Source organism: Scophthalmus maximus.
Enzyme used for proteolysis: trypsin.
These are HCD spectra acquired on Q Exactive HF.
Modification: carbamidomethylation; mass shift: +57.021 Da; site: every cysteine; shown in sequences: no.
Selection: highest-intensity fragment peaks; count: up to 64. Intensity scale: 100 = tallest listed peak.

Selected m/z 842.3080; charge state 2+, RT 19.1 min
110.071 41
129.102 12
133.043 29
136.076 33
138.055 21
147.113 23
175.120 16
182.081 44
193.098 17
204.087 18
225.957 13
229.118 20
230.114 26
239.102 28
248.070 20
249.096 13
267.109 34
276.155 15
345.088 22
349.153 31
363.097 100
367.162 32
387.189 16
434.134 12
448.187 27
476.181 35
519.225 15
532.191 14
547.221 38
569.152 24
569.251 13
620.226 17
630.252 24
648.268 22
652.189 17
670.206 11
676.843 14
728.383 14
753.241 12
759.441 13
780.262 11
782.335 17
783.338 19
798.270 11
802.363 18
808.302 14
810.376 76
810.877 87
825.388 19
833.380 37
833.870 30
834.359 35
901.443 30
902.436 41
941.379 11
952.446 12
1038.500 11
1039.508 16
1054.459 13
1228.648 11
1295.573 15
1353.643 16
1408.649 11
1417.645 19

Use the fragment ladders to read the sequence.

Precursor (2+) at m/z 842.3080: neutral mass 1682.601 Da.

Beginning at water plus a proton (19.018), read the y ions from the C-terminus:
y1 182.081: +163.063 = Y
y2 239.102: +57.021 = G
y3 367.162: +128.060 = Q
y5 569.251: +202.089 = a gap that fits A + M, or T + T (order open)
MH+ minus the last y ion: 1114.36 = a gap (residues unknown)

b series, reading in from the N-terminus, initial value a proton (1.007):
b2 248.070: +247.063 = a gap that fits C(+57.02) + S (order open)
b3 363.097: +115.027 = D
b4 476.181: +113.084 = L/I
b5 547.221: +71.040 = A
b6 648.268: +101.047 = T
b7 808.302: +160.034 = C(+57.02)

Given the precursor mass, the b ion at 808.302 and the y ion at 569.251 break bonds that are 307.06 apart: a gap that fits C(+57.02) + M(+15.99) (order open)

So far the sequence reads [247.063]DLATC[307.06][202.089]QGY, with masses in place of the unread parts. Read L as L or I.

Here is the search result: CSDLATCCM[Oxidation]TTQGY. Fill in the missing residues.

C[Carbamidomethyl]S accounts for the 247.063 gap (calc. 247.063).
C[Carbamidomethyl]M[Oxidation] accounts for the 307.06 gap (calc. 307.066).
TT accounts for the 202.089 gap (calc. 202.095).
The whole peptide comes to 1682.604 Da, against 1682.601 measured.

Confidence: secure, 99%
Matched peaks:
m/z 133.043: a1
m/z 136.076: imm(Y)
m/z 182.081: y1
m/z 239.102: y2
m/z 248.070: b2
m/z 345.088: b3-H2O
m/z 349.153: y3-H2O
m/z 363.097: b3
m/z 367.162: y3
m/z 387.189: internal SDLA
m/z 448.187: a4
m/z 476.181: b4
m/z 519.225: a5
m/z 547.221: b5
m/z 569.152: internal TCCM[Oxidation]
m/z 569.251: y5
m/z 630.252: b6-H2O
m/z 648.268: b6
m/z 808.302: b7